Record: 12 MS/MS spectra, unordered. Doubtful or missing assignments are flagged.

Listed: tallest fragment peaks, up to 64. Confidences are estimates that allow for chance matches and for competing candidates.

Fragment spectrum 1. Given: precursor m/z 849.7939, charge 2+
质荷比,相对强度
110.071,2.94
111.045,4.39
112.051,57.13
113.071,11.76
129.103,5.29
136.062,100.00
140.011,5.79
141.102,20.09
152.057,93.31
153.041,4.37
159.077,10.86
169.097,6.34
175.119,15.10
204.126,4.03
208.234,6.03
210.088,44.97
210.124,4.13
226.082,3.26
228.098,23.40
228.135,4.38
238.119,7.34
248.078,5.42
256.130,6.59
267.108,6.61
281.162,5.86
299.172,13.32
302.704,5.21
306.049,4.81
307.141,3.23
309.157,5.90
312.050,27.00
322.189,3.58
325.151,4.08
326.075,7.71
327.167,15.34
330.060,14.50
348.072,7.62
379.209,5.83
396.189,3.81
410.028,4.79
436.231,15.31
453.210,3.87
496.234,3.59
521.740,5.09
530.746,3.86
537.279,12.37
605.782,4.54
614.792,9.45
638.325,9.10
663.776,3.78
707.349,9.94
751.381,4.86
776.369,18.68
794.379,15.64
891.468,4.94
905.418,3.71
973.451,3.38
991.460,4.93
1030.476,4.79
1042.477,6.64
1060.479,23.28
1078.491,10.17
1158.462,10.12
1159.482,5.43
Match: ASS[+79.9663]VS[+79.9663]SQSS[+79.9663]TTGGFR
Confidence: possible, 40%
Close rivals: ASS[+79.9663]VSS[+79.9663]QSS[+79.9663]TTGGFR [unlikely, 30%]; ASS[+79.9663]VS[+79.9663]SQS[+79.9663]STTGGFR [unlikely, 10%]; ASS[+79.9663]VSS[+79.9663]QS[+79.9663]STTGGFR [unlikely, 5%]
Positional isomers that this scan does not fully resolve.
Ion assignments (best match):
- 228.098: b3-H3PO4+
- 794.379: y8-H3PO4+
- 327.167: b4-H3PO4+
- 436.231: y4+
- 175.119: y1+
- 537.279: y5+
- 159.077: b2+
- 707.349: y7-H3PO4+
- 638.325: y6+
- 326.075: b3+
- 379.209: y3+
- 322.189: y2+

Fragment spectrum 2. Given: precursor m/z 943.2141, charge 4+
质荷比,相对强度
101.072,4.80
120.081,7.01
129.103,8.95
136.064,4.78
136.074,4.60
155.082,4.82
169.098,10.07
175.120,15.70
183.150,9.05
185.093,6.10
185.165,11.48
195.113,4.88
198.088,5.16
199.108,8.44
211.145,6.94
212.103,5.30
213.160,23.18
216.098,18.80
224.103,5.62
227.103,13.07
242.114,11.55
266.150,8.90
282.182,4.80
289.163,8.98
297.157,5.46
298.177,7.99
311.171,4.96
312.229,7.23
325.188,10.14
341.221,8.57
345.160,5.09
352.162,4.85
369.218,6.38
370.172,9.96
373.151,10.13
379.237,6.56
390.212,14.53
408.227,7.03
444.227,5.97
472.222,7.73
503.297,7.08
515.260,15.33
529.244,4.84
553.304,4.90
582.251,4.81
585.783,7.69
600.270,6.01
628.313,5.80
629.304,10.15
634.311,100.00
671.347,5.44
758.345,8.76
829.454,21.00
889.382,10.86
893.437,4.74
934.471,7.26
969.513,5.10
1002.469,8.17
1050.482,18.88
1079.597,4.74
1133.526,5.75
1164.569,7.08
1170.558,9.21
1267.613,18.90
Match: TEPGSQPTPTPAPINTAIPSGMVGVQATGT[+79.9663]PTQISQR as its M+2 isotope
Confidence: possible, 50%
Ion assignments:
- 829.454: y7+
- 1050.482: y9-NH3+
- 175.120: y1+
- 390.212: y3+
- 503.297: y4+
- 1164.569: b12+
- 600.270: b6+
- 969.513: y9-H3PO4+
- 582.251: b6-H2O+
- 101.072: Q immonium

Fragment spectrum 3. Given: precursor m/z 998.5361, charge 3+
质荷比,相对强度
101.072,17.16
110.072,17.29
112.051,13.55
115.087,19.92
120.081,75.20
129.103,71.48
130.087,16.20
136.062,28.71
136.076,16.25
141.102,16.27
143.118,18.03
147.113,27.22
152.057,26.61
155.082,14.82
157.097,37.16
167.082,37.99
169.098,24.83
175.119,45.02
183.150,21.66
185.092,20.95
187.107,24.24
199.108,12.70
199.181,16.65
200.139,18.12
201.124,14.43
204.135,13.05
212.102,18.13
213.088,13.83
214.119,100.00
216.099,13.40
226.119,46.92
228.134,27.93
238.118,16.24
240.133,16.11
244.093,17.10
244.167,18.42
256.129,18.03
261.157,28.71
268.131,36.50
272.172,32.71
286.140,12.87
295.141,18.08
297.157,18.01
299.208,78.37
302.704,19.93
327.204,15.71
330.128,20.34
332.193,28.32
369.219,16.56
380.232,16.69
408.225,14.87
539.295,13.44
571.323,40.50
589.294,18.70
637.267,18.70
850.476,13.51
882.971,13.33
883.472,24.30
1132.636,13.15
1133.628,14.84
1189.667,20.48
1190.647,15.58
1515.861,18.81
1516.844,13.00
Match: VGGLPSTPSAITLTT[+79.9663]PTKGQTTISNVTLR as its M+2 isotope
Confidence: possible, 45%
Close rivals: VGGLPSTPSAITLT[+79.9663]TPTKGQTTISNVTLR as its M+2 isotope [unlikely, 10%]
Positional isomers that this scan does not fully resolve.
Ion assignments (best match):
- 214.119: b3+
- 299.208: a4+
- 129.103: a2+
- 175.119: y1+
- 157.097: b2+
- 268.131: internal PST-H2O
- 228.134: internal GGL
- 1189.667: y11+
- 1515.861: y14+
- 256.129: internal PSA
- 101.072: Q immonium
- 238.118: internal PSA-H2O
- 327.204: b4+
- 1190.647: y22++
- 850.476: y16-H3PO4++
- 1132.636: y10+
- 286.140: internal PST

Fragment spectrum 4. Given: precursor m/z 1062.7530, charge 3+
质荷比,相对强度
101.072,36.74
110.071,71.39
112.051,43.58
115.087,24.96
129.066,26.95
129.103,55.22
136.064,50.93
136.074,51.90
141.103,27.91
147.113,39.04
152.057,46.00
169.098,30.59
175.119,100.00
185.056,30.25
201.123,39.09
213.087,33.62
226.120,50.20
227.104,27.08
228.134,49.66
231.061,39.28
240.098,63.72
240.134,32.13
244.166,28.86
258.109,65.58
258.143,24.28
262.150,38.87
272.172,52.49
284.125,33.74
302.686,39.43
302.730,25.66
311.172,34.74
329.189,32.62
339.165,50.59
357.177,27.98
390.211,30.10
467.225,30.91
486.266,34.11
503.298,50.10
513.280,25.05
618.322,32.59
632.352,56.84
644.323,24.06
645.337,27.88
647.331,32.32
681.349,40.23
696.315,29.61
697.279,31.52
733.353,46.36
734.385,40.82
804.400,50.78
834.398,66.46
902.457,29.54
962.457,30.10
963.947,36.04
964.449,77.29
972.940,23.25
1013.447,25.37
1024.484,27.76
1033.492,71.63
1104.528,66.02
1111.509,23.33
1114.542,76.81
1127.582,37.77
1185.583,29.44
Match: DDDDS[+79.9663]ESADEVPVHES[+79.9663]LAPDAAQNEIEK as its M+1 isotope
Confidence: unlikely, 35%
Close rivals: DDDDSES[+79.9663]ADEVPVHES[+79.9663]LAPDAAQNEIEK as its M+1 isotope [unlikely, 25%]
Positional isomers that this scan does not fully resolve.
Ion assignments (best match):
- 964.449: y17++
- 1114.542: y10+
- 110.071: H immonium
- 129.103: y1-H2O+
- 231.061: b2+
- 147.113: y1+
- 101.072: Q immonium
- 902.457: y8+
- 1185.583: y11+
- 258.143: y2-H2O+

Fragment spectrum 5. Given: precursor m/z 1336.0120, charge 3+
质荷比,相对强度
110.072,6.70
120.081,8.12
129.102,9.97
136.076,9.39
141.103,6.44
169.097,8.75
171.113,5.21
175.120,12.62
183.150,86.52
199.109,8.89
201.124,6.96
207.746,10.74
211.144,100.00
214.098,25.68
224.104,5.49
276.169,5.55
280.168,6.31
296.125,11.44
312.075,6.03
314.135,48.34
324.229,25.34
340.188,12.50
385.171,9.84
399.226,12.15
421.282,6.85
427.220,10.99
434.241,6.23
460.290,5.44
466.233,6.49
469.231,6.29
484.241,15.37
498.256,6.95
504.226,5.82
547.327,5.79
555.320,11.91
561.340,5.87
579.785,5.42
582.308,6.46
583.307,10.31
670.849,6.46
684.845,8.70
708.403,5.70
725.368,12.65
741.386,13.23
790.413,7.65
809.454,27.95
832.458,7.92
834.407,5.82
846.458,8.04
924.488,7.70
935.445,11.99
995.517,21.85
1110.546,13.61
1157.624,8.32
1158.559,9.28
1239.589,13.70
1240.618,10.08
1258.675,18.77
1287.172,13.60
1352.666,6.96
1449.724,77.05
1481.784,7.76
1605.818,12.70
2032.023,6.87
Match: LPLPIEEEVHTPGS[+79.9663]PIIAPTDIGVPLEDADTFTALTR as its M+1 isotope
Confidence: probable, 95%
Ion assignments:
- 211.144: b2+
- 183.150: a2+
- 1449.724: y13+
- 314.135: internal PTD
- 809.454: y7+
- 324.229: b3+
- 995.517: y9+
- 1258.675: b11+
- 484.241: internal PTDIG
- 1239.589: y11+
- 1110.546: y10+
- 741.386: b14-H3PO4++
- 1605.818: y15+
- 725.368: y13++
- 175.120: y1+
- 340.188: internal PIE
- 296.125: internal PTD-H2O
- 427.220: internal PTDI
- 583.307: internal PTDIGV
- 385.171: internal APTD
- 199.109: internal TP
- 169.097: internal AP
- 1157.624: b10+
- 120.081: F immonium
- 846.458: b16-H3PO4++
- 1481.784: b14-H3PO4+
- 924.488: y8+
- 1352.666: y12+
- 2032.023: y19+
- 421.282: b4+
- 110.072: H immonium
- 141.103: internal AP-CO
- 469.231: internal PIEE
- 561.340: y5+
- 708.403: y6+
- 276.169: y2+
- 460.290: y4+
- 171.113: internal IG

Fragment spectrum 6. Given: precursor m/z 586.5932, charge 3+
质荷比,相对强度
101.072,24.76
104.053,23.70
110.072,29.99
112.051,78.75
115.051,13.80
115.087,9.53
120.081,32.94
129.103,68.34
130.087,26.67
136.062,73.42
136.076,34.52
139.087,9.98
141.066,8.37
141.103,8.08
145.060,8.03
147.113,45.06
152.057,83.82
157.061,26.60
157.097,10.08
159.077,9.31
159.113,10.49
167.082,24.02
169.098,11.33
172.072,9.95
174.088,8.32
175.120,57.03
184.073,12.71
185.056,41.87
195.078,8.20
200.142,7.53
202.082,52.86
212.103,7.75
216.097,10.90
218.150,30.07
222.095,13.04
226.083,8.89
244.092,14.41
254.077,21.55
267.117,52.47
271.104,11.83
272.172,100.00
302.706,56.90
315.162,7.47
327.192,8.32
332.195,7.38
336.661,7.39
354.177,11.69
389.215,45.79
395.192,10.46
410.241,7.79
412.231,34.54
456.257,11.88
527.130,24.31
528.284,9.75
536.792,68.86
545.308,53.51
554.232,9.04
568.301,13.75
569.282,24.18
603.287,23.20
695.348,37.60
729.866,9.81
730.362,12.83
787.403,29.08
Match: SNSPS[+79.9663]RFN[+0.9840]GGQGVGNAK
Confidence: likely, 80%
Close rivals: SNS[+79.9663]PSRFNGGQGVGNAK as its M+1 isotope [unlikely, 10%]
Ion assignments (best match):
- 129.103: y1-H2O+
- 545.308: y6+
- 202.082: b2+
- 389.215: y4+
- 147.113: y1+
- 185.056: b2-NH3+
- 120.081: F immonium
- 218.150: y2+
- 787.403: y9+
- 130.087: y1-NH3+
- 101.072: Q immonium
- 730.362: y15-H3PO4++ iso1
- 184.073: b2-H2O+
- 271.104: b3-H2O+
- 729.866: y15-H3PO4++
- 528.284: y6-NH3+
- 174.088: a2+
- 315.162: y3-NH3+
- 332.195: y3+

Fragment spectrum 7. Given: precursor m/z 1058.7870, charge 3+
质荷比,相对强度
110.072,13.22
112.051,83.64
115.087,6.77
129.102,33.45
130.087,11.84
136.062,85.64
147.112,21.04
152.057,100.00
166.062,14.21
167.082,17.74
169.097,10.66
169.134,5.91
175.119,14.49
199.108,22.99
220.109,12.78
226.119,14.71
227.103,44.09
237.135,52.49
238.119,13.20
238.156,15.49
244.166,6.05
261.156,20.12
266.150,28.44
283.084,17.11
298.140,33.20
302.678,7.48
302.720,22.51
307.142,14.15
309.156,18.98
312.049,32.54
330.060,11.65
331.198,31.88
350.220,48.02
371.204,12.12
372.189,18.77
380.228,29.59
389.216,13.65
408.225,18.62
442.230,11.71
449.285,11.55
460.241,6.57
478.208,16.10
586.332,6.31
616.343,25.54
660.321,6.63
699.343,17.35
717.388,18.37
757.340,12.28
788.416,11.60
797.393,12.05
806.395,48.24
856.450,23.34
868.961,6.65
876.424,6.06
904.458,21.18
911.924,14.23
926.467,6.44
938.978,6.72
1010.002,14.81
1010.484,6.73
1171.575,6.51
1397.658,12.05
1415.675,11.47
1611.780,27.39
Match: VHLVGDSNSNSGSAS[+79.9663]PAPEAS[+79.9663]SSSATGGIQNK as its M+1 isotope
Confidence: unlikely, 15%
Close rivals: VHLVGDSNSNSGSAS[+79.9663]PAPEASS[+79.9663]SSATGGIQNK as its M+1 isotope [unlikely, 15%]; VHLVGDSNSNSGSAS[+79.9663]PAPEASSS[+79.9663]SATGGIQNK as its M+1 isotope [unlikely, 5%]; VHLVGDS[+79.9663]NSNSGSASPAPEAS[+79.9663]SSSATGGIQNK as its M+1 isotope [unlikely, 5%]
Positional isomers that this scan does not fully resolve.
Ion assignments (best match):
- 237.135: b2+
- 350.220: b3+
- 129.102: y1-H2O+
- 298.140: internal APE
- 266.150: internal PAP
- 616.343: y6+
- 147.112: y1+
- 261.156: y2+
- 372.189: y3-NH3+
- 717.388: y7+
- 389.216: y3+
- 110.072: H immonium
- 757.340: y15++
- 371.204: y3-H2O+
- 130.087: y1-NH3+
- 788.416: y8+
- 449.285: b4+
- 1415.675: y15-H3PO4+

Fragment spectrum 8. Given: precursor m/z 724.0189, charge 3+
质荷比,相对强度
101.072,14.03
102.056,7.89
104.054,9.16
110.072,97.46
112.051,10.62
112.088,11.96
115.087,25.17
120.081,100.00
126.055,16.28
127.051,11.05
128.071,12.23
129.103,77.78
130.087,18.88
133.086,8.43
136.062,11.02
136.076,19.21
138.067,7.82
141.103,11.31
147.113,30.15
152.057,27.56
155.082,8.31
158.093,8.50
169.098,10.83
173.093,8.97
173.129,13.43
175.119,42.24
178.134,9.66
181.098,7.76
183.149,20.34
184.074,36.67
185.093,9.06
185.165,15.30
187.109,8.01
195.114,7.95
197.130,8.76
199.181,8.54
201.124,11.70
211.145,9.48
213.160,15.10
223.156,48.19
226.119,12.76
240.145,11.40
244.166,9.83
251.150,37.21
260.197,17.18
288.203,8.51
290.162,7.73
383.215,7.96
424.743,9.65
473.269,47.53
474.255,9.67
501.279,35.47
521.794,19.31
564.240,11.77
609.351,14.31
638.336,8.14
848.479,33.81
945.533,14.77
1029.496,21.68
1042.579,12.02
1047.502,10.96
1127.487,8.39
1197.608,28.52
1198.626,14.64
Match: S[+79.9663]RTFHVGFDPPPLHPSAAR as its M+1 isotope
Confidence: likely, 80%
Close rivals: SRT[+79.9663]FHVGFDPPPLHPSAAR as its M+1 isotope [unlikely, 10%]
Positional isomers that this scan does not fully resolve.
Ion assignments (best match):
- 120.081: F immonium
- 110.072: H immonium
- 473.269: y9++
- 175.119: y1+
- 501.279: y5+
- 848.479: y8+
- 1029.496: b9-H3PO4+
- 521.794: y10++
- 945.533: y9+
- 1042.579: y10+
- 112.088: R-NH3 immonium
- 564.240: b9++
- 474.255: b4-H3PO4+
- 424.743: y8++
- 158.093: y1-NH3+
- 1127.487: b9+
- 638.336: y6+

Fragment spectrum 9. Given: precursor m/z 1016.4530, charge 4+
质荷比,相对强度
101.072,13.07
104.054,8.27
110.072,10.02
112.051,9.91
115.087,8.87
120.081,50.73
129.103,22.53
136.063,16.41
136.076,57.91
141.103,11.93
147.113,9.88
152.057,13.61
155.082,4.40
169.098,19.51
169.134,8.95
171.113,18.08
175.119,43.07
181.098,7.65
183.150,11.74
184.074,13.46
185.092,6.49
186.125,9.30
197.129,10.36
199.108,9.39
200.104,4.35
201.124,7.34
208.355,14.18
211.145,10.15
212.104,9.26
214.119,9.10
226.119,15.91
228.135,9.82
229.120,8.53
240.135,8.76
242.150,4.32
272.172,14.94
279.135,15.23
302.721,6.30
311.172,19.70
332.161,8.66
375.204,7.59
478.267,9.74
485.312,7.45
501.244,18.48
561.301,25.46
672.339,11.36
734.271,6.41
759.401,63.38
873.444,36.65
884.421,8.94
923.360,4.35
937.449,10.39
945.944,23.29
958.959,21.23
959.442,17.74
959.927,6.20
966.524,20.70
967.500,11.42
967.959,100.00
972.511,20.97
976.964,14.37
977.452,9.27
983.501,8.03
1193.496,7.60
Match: QHDNN[+0.9840]GNAAAQAPTPPSATEAPVNVFDY[+79.9663]MVNPTPTTSR as its M+1 isotope
Confidence: possible, 40%
Close rivals: QHDN[+0.9840]NGNAAAQAPTPPSATEAPVNVFDY[+79.9663]MVNPTPTTSR as its M+1 isotope [unlikely, 10%]; QHDNNGN[+0.9840]AAAQAPTPPSATEAPVNVFDY[+79.9663]MVNPTPTTSR as its M+1 isotope [unlikely, 10%]
Ion assignments (best match):
- 759.401: y7+
- 136.076: Y immonium
- 120.081: F immonium
- 175.119: y1+
- 873.444: y8+
- 561.301: y5+
- 972.511: y9+
- 311.172: internal PVN
- 101.072: a1+
- 672.339: internal PVNVFD
- 110.072: H immonium
- 214.119: internal AAA
- 104.054: M immonium
- 1193.496: b12+
- 923.360: b9+

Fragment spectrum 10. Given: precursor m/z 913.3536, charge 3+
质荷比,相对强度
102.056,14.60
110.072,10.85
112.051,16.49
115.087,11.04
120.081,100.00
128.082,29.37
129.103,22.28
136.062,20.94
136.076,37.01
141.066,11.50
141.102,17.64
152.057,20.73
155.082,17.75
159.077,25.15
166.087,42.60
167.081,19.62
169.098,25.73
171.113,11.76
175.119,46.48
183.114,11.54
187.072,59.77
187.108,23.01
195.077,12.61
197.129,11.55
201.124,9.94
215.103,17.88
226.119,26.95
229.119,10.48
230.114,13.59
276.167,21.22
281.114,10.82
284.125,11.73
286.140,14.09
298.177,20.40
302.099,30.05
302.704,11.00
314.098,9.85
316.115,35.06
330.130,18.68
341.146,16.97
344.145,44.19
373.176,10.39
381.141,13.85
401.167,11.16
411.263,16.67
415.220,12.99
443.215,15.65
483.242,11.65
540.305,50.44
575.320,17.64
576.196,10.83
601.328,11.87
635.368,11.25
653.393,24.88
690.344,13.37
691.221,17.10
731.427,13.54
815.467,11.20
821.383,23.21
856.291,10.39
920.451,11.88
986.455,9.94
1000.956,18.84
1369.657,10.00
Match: GEDVVDS[+79.9663]DGEGEPS[+79.9663]PGEVMDASLER as its M+2 isotope
Confidence: probable, 90%
Ion assignments:
- 187.072: b2+
- 175.119: y1+
- 302.099: b3+
- 159.077: a2+
- 821.383: y7+
- 575.320: y5+
- 102.056: E immonium
- 690.344: y6+
- 920.451: y8+
- 401.167: b4+

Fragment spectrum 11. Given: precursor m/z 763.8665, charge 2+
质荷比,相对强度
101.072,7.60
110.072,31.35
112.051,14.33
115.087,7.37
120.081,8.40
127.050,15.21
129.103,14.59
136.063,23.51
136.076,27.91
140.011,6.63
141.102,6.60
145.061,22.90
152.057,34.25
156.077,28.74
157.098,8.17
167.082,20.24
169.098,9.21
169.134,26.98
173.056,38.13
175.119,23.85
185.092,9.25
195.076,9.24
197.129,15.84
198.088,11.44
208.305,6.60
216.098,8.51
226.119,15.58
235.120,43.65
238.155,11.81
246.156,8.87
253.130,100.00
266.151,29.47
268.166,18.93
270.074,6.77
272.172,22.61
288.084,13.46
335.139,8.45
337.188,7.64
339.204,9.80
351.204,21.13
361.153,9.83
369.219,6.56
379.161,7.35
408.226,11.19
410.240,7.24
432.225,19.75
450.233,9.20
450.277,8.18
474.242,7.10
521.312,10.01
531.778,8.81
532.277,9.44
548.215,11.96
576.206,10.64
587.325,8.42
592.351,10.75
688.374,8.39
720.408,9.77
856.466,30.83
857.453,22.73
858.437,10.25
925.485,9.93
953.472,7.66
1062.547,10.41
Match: ETS[+79.9663]PVAAAPVATVPH
Confidence: unlikely, 35%
Close rivals: ET[+79.9663]SPVAAAPVATVPH [unlikely, 10%]
Positional isomers that this scan does not fully resolve.
Ion assignments (best match):
- 253.130: y2+
- 235.120: y2-H2O+
- 110.072: H immonium
- 156.077: y1+
- 576.206: b5-H2O+
- 720.408: y7+

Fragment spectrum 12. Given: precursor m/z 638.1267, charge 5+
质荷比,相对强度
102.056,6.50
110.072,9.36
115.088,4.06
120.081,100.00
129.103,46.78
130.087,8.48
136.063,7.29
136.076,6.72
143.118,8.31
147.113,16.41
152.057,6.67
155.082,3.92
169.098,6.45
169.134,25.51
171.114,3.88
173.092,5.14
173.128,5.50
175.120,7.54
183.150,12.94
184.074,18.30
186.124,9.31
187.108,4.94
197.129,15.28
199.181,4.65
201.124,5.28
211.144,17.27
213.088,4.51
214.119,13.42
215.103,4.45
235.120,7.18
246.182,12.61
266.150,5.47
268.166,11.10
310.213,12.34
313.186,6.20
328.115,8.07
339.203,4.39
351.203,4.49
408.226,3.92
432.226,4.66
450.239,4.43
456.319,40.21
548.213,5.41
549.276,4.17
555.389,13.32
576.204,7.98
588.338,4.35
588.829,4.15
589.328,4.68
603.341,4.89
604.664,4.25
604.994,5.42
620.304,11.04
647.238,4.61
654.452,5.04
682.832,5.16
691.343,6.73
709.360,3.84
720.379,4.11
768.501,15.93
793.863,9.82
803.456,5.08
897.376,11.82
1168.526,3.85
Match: ETS[+79.9663]PVAAAPVATVPHTFSPDDFVNVVPIVK as its M+2 isotope
Confidence: possible, 45%
Close rivals: ET[+79.9663]SPVAAAPVATVPHTFSPDDFVNVVPIVK as its M+2 isotope [unlikely, 10%]
Positional isomers that this scan does not fully resolve.
Ion assignments (best match):
- 120.081: F immonium
- 129.103: y1-H2O+
- 456.319: y4+
- 147.113: y1+
- 768.501: y7+
- 214.119: internal AAA
- 555.389: y5+
- 246.182: y2+
- 310.213: internal VPI
- 268.166: internal PVA
- 110.072: H immonium
- 130.087: y1-NH3+
- 328.115: internal PDD
- 576.204: b5-H2O+
- 102.056: a1+
- 313.186: internal VNV
- 654.452: y6+
- 213.088: b2-H2O+
- 339.203: internal PVAA
- 709.360: b8-H3PO4+

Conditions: The specimen is from Neurospora crassa. For digestion, trypsin was used. The mass spectrometer used for acquisition was Q Exactive.